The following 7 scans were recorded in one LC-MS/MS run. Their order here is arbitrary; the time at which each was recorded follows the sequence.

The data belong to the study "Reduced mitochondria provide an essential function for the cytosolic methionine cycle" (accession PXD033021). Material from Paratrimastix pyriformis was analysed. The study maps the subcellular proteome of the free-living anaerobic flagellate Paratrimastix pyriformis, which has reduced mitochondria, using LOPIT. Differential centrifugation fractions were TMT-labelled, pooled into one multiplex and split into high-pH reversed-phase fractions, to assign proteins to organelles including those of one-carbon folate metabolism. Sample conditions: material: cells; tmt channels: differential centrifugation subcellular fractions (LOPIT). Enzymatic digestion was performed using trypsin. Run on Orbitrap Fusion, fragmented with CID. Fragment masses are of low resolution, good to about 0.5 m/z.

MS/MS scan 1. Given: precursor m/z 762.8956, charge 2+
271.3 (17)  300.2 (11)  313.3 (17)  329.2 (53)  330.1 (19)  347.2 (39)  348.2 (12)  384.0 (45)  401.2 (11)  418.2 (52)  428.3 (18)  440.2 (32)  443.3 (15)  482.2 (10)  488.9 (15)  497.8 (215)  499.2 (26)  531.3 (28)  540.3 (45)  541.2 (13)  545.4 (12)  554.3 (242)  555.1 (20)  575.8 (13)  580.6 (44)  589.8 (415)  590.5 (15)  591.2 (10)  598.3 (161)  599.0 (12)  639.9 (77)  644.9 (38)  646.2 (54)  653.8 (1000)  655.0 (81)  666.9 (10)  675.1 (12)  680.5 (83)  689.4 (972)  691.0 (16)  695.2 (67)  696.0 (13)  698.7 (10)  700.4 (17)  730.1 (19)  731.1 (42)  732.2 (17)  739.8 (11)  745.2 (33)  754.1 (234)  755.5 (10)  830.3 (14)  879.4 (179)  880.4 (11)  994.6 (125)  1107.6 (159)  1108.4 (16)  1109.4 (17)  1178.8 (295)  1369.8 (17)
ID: (+229.16)-VNHDAIDLAQAE
ID confidence: 0.99
Assigned peaks:
  347.2 y_3
  418.2 y_4
  531.3 y_5
  646.2 y_6
  580.6 b_3
  695.2 b_4
  879.4 b_6
  440.2 b_6^2
  994.6 b_7
  497.8 b_7^2
  1107.6 b_8
  554.3 b_8^2
  1178.8 b_9
  653.8 b_10^2
  689.4 b_11^2
  680.5 b_11-H2O^2
  589.8 b_9^2 or y_11-H2O^2
  754.1 p-H2O^2
  880.4 b_6 M+1
Retention time: 81.7 min

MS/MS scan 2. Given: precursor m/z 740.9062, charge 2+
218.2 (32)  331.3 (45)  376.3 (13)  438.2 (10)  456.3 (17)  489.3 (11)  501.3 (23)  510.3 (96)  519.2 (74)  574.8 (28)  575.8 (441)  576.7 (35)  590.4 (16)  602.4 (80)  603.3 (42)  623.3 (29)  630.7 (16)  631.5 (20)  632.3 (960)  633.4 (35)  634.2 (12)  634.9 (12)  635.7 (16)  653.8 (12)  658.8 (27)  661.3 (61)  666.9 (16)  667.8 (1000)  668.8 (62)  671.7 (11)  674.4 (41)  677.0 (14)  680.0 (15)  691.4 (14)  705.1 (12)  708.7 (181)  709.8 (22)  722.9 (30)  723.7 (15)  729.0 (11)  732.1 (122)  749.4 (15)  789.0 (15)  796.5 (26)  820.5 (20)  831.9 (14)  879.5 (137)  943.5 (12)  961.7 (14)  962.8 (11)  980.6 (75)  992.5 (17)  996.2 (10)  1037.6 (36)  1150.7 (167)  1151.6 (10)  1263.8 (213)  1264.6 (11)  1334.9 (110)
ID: (+229.16)-GAMTAAFTGLLAQ
ID confidence: 0.99
Assigned peaks:
  218.2 y_2
  331.3 y_3
  501.3 y_5
  602.4 y_6
  661.3 b_5
  879.5 b_7
  980.6 b_8
  1037.6 b_9
  1150.7 b_10
  1263.8 b_11
  1334.9 b_12
  732.1 p-H2O^2
  603.3 y_6 M+1
  1151.6 b_10 M+1
  1264.6 b_11 M+1
Retention time: 151.5 min

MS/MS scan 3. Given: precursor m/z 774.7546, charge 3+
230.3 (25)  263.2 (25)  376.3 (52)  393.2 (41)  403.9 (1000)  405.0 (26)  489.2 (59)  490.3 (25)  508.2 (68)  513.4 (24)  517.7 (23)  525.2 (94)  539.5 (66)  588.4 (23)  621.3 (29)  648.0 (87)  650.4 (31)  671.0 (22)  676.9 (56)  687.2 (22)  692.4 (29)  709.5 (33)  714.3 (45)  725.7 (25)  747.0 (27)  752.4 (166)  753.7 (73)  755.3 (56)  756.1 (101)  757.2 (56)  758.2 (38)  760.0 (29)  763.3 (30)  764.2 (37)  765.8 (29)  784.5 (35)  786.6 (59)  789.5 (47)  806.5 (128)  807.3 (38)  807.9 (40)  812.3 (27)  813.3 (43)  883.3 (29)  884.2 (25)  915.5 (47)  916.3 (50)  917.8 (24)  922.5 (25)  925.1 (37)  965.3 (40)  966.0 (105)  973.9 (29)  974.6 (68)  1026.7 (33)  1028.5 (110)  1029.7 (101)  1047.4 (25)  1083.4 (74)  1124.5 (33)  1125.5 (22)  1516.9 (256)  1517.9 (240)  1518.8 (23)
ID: (+229.16)-YPFDYLPYLDPALPRPR
ID confidence: 0.99
Assigned peaks:
  525.2 y_4
  263.2 y_4^2
  709.5 y_6
  806.5 y_7
  403.9 y_7^2
  517.7 y_9^2
  648.0 y_11^2
  393.2 b_1
  752.4 b_4
  915.5 b_5
  1028.5 b_6
  1516.9 b_10
  789.5 y_7-NH3
  1517.9 b_10 M+1
Retention time: 144.3 min

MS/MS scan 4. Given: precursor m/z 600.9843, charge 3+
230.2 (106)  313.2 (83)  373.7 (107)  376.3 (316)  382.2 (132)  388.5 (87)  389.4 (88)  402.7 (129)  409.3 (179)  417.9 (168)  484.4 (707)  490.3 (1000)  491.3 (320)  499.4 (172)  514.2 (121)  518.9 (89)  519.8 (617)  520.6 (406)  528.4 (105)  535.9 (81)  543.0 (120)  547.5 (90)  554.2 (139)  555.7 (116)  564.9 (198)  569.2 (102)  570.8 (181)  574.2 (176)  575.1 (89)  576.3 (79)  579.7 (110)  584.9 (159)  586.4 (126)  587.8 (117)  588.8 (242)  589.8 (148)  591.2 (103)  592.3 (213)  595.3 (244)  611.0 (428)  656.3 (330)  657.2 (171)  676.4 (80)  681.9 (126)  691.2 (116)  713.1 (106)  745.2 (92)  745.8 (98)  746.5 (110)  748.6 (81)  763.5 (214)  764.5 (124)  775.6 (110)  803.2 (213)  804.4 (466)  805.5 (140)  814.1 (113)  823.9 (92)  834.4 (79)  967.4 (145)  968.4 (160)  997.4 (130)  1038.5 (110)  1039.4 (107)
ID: (+229.16)-EAM(+15.99)GGIYAC(+57.02)LNK(+229.16)
ID confidence: 0.99
Assigned peaks:
  376.3 y_1
  490.3 y_2
  763.5 y_4
  382.2 y_4^2
  834.4 y_5
  417.9 y_5^2
  499.4 y_6^2
  555.7 y_7^2
  804.4 b_6
  402.7 b_6^2
  967.4 b_7
  484.4 b_7^2
  1038.5 b_8
  519.8 b_8^2
  656.3 b_10^2
  586.4 y_3-NH3
  595.3 p-H2O^3
  491.3 y_2 M+1
  764.5 y_4 M+1
  805.5 b_6 M+1
Retention time: 87.7 min

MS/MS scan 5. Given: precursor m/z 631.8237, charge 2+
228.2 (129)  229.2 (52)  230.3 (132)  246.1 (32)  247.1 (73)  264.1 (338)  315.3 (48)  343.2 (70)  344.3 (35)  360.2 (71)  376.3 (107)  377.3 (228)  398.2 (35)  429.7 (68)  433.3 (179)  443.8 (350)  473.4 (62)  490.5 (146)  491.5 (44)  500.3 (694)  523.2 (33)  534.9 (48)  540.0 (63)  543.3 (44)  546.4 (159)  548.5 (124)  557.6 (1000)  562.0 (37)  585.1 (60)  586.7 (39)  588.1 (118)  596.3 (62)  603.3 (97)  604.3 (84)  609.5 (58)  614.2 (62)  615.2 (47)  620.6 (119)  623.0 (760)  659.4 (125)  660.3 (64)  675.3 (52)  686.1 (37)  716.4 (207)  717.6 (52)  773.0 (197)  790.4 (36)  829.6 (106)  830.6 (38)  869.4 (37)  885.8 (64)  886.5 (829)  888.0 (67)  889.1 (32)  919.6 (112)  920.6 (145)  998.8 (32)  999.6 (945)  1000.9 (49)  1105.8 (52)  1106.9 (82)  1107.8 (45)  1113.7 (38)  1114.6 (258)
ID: (+229.16)-GWDQGLLNM
ID confidence: 0.99
Assigned peaks:
  264.1 y_2
  377.3 y_3
  490.5 y_4
  790.4 y_7
  716.4 b_4
  886.5 b_6
  999.6 b_7
  1113.7 b_8
  246.1 y_2-H2O
  247.1 y_2-NH3
  360.2 y_3-NH3
  869.4 b_6-NH3
  623.0 p-H2O^2
  491.5 y_4 M+1
  717.6 b_4 M+1
Retention time: 143.2 min

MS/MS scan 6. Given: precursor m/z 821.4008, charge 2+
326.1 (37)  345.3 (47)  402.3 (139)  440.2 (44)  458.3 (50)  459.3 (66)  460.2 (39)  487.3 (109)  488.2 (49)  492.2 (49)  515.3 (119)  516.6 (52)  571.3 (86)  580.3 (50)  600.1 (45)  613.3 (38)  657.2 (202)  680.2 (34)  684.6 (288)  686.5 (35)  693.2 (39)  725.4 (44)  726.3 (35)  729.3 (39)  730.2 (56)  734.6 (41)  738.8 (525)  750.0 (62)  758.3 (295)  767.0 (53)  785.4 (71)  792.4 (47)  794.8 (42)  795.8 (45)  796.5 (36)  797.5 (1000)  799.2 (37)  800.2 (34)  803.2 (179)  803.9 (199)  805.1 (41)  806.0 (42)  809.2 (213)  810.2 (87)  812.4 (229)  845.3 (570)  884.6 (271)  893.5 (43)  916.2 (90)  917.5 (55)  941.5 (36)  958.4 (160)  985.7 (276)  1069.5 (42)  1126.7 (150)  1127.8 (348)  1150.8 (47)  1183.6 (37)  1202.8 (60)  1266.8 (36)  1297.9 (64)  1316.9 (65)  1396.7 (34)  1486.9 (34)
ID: (+229.16)-VQNILSTGC(+57.02)NC(+57.02)F
ID confidence: 0.99
Assigned peaks:
  326.1 y_2
  600.1 y_4
  657.2 y_5
  758.3 y_6
  845.3 y_7
  958.4 y_8
  571.3 b_3
  684.6 b_4
  797.5 b_5
  884.6 b_6
  985.7 b_7
  1202.8 b_9
  941.5 y_8-NH3
  812.4 p-H2O^2
Retention time: 127.7 min

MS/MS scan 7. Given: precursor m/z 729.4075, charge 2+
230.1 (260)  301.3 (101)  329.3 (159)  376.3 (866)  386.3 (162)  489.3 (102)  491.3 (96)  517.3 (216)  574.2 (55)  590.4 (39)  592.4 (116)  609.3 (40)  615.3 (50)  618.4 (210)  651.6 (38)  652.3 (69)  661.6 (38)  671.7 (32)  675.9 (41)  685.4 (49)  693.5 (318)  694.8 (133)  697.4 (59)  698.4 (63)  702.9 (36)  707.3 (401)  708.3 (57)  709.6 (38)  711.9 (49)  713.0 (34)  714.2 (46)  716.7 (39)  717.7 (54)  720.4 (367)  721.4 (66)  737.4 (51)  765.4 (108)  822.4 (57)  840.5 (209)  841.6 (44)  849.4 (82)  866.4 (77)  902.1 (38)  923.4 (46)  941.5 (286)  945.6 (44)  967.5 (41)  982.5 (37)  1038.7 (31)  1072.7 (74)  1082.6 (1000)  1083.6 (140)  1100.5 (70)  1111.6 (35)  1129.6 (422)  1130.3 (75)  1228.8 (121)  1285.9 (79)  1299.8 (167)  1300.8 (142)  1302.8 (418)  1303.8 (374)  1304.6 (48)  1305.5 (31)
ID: (+229.16)-VGMTFTTDK(+229.16)
ID confidence: 0.99
Assigned peaks:
  376.3 y_1
  491.3 y_2
  592.4 y_3
  693.5 y_4
  840.5 y_5
  941.5 y_6
  1072.7 y_7
  1129.6 y_8
  329.3 b_1
  386.3 b_2
  517.3 b_3
  618.4 b_4
  765.4 b_5
  866.4 b_6
  967.5 b_7
  1082.6 b_8
  822.4 y_5-H2O
  923.4 y_6-H2O
  1111.6 y_8-H2O
  849.4 b_6-NH3
  301.3 a_1
  489.3 a_3
  590.4 a_4
  720.4 p-H2O^2
  841.6 y_5 M+1
  1083.6 b_8 M+1
Retention time: 91.7 min